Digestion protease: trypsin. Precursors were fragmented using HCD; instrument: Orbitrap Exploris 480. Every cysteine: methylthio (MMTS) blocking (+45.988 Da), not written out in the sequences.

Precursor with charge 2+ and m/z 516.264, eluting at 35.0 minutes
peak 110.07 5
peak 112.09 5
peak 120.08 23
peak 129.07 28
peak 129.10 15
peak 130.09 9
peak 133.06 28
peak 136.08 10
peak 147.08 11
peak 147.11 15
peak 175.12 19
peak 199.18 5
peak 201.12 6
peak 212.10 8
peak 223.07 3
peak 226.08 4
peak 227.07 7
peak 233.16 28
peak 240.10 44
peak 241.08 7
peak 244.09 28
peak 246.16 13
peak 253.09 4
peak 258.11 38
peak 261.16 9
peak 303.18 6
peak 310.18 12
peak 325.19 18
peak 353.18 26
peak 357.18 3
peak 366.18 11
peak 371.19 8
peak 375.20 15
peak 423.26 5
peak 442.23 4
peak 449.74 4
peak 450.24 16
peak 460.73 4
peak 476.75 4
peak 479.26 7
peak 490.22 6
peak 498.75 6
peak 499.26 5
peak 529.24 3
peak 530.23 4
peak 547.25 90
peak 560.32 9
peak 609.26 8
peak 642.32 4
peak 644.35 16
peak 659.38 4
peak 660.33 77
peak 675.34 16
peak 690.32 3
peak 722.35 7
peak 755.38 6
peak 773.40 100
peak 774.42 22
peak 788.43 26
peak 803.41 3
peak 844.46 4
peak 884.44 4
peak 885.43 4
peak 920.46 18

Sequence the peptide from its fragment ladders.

Precursor neutral mass is 1030.513 Da (m/z 516.264, charge state 2+).

The y ladder begins at 19.018 (water plus a proton) and is read from the C-terminus:
y1 147.11: +128.09 = K
y2 310.18: +163.07 = Y
y3 423.26: +113.08 = L/I
y4 560.32: +137.06 = H
y5 675.34: +115.02 = D
y6 788.43: +113.09 = L/I
From the end of the y ladder to the whole peptide (MH+): 243.09 = maybe D + Q, or E + N, or G + W; order not shown

b ladder, starting at 1.007 for a proton, read from the N-terminus:
b2 244.09: +243.08 = maybe D + Q, or E + N, or G + W; order not shown
b(n) 609.26: +365.17 = a gap, left open
b(n) 722.35: +113.09 = L/I
Subtract the last b ion from the whole peptide (MH+, less water): 291.16 = maybe K + Y; order not shown

So far the sequence reads {243.08}LDHLYK, with masses in place of the unread parts. L stands for leucine or isoleucine, which have the same mass.

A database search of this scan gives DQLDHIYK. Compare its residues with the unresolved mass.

- DQ: calculated 243.086, observed 243.08
Calculated mass 1030.508 Da; observed 1030.513 Da.

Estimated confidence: high
Assignments: 244.09 b2, 788.43 y6, 450.24 y7-NH3++, 675.34 y5, 129.10 y1-H2O, 147.11 y1, 310.18 y2, 136.08 imm Y, 130.09 y1-NH3, 560.32 y4, 609.26 b5, 722.35 b6, 227.07 b2-NH3, 423.26 y3, 110.07 imm H, 449.74 y7-H2O++, 226.08 b2-H2O
Likely also present: EQILGDEAR, charge 2, m/z 515.76; its peaks: 175.12 y1, 246.16 y2, 258.11 b2, 371.19 b3, 375.20 y3, 490.22 y4, 547.25 y5, 660.33 y6